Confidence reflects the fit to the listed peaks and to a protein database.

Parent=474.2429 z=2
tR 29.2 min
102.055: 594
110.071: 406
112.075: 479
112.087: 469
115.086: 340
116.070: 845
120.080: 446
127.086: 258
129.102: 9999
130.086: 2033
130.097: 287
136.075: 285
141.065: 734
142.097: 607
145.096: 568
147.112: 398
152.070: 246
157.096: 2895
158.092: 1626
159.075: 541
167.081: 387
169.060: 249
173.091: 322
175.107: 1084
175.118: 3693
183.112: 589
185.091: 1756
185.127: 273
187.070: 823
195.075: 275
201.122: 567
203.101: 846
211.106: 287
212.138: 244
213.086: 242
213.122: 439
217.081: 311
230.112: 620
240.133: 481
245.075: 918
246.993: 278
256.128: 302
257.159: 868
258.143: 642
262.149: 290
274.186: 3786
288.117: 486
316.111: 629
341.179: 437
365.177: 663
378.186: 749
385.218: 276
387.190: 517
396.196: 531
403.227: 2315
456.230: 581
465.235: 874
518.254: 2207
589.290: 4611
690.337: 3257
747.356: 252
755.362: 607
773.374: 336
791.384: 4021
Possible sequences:
* GVTTADEVR, 0.99
Chemical formula: C38H66N12O16 | Mass error: -0.8 ppm | Matched intensity: 79% | Backbone bonds with an ion: 7 of 8 | Protein's organism: Brugia malayi | Neutral mass: 946.471 Da | Residues whose order the peaks leave open: G1-V2
Peak annotations: [(175.118, "y1"), (274.186, "y2"), (403.227, "y3"), (518.254, "y4"), (589.290, "y5"), (690.337, "y6"), (791.384, "y7"), (396.196, "y7^2"), (157.096, "b2"), (258.143, "b3"), (158.092, "y1-17"), (257.159, "y2-17"), (385.218, "y3-18"), (387.190, "y7-18^2"), (240.133, "b3-18"), (341.179, "b4-18"), (129.102, "a2"), (465.235, "precursor-18^2"), (145.096, "internal-TA-28"), (159.075, "internal-AD-28"), (173.091, "internal-TA"), (175.107, "internal-TT-28"), (183.112, "internal-VT-18"), (185.091, "internal-TT-18"), (187.070, "internal-AD"), (201.122, "internal-VT"), (203.101, "internal-TT"), (217.081, "internal-DE-28"), (245.075, "internal-DE"), (288.117, "internal-TAD"), (316.111, "internal-ADE"), (102.055, "E immonium"), (112.087, "R-17 immonium")]

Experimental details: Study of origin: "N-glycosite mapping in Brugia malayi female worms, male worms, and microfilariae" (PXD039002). Species sampled: Brugia malayi. The sample: material: microfilariae; time: microfilariae; treatment: PNGase F deglycosylation in 18O water; extract: total tryptic peptides (no enrichment). Peptides were generated by digestion with trypsin. Mass spectrometer Q Exactive, fragmentation HCD.